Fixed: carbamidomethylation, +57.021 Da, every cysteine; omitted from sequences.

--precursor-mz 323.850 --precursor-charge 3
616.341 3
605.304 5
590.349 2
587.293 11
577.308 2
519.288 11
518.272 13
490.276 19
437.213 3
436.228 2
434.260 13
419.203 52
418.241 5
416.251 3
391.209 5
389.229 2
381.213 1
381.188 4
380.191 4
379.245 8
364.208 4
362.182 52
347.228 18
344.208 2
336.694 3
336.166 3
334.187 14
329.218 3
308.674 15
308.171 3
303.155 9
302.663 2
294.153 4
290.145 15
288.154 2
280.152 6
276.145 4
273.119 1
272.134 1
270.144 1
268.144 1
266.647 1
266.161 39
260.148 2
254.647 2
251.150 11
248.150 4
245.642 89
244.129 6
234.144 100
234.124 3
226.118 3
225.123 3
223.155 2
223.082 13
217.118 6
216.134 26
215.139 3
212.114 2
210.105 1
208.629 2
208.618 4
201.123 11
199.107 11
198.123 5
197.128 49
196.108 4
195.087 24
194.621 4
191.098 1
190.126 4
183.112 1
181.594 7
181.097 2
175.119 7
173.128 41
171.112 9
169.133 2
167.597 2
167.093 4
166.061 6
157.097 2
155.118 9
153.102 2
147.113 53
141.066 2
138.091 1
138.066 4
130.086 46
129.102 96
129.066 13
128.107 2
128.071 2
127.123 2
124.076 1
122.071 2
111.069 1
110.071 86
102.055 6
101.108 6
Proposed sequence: EIHGVSLSK [0.99]
PTMs: none; Monoisotopic mass: 968.5291 Da; Matched intensity: 62%; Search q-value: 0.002
Peak identities:
  234.144 y2
  129.102 y1-H2O
  110.071 imm. H
  147.113 y1
  419.203 b4-H2O
  362.182 b3-H2O
  130.086 y1-NH3
  173.128 SL-CO internal
  216.134 y2-H2O
  195.087 HG internal
  347.228 y3
  518.272 b5-H2O
  434.260 y4
  251.150 IH internal
  201.123 SL internal
  303.155 b6-H2O++
  181.594 b3-H2O++
  217.118 y2-NH3
  101.108 imm. K
  244.129 GVS internal
  102.055 a1
  605.304 b6-H2O
  364.208 y7++
  167.093 HG-CO internal
  381.188 HGVS internal
  294.153 HGV internal
  380.191 b3
  215.139 a2
  308.171 IHG internal
  225.123 b2-H2O
  226.118 GVS-H2O internal
  437.213 b4
  416.251 y4-H2O
  329.218 y3-H2O
  590.349 y6
  157.097 GV internal
  288.154 SLS internal
  223.155 IH-CO internal
  208.629 y4-H2O++
  210.105 b4-H2O++
  183.112 SL-H2O internal
  270.144 SLS-H2O internal

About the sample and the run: The analysed material came from Mus musculus. Experimental condition: strain: CD1; material: plasma; extract: heparin-bound fraction; health: normal pancreas. Proteolysis: trypsin. Spectra were acquired on Q Exactive.